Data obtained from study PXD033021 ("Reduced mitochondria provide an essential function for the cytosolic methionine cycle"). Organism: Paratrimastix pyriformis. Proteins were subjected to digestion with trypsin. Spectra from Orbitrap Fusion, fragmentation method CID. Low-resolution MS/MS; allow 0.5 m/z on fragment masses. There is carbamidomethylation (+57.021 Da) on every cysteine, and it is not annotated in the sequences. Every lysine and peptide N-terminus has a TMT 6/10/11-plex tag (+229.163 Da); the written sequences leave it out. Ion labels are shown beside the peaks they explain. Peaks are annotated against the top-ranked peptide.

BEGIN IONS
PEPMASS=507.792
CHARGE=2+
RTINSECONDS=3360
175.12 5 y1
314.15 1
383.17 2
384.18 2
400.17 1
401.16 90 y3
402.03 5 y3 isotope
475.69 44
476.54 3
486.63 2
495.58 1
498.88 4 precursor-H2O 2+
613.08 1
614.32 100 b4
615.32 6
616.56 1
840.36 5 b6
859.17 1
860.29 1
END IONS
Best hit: GLVDPER
Chance of being right: 98%
Mods: only the fixed ones
Monoisotopic mass: 1013.5708 Da
Matched intensity: 76%
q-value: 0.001
Stretches of unproven order: G1-D4, P5-E6